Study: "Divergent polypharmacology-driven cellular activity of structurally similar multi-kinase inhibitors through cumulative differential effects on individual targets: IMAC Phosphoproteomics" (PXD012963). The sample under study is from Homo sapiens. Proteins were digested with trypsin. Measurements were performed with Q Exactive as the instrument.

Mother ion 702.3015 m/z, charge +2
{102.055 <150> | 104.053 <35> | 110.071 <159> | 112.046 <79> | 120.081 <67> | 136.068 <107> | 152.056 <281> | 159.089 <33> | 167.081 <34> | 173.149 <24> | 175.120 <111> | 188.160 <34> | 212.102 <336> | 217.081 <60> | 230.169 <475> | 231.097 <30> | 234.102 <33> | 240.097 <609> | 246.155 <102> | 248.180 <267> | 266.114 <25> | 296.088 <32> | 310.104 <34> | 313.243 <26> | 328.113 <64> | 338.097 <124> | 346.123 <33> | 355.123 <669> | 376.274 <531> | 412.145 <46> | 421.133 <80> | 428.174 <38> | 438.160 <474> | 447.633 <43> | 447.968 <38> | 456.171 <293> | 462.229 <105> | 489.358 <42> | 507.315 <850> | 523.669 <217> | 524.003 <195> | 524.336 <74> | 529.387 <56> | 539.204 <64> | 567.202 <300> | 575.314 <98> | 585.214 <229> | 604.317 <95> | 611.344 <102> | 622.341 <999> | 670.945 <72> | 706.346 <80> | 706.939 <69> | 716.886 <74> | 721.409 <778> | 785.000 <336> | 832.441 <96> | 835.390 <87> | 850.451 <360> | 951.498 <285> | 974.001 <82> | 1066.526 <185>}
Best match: (+42.01)-S(+79.97)QDTEVDMK(+229.16) 99%
Mass error: -0.4 ppm
Matched intensity: 58%
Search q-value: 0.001
Taxon: Homo sapiens
Neutral mass: 1402.588 Da
Marked peaks:
imm E: 102.055
imm M: 104.053
internal DT: 217.081
tag ion: 230.169
internal TE: 231.097
b2-H3PO4: 240.097
internal DTE-H2O: 328.113
internal DTE: 346.123
b3-H3PO4: 355.123
y1: 376.274
b4-H3PO4: 456.171
y2: 507.315
b5-H3PO4: 585.214
y3: 622.341
y4: 721.409
y5-H2O: 832.441
y5: 850.451
y6: 951.498
y7: 1066.526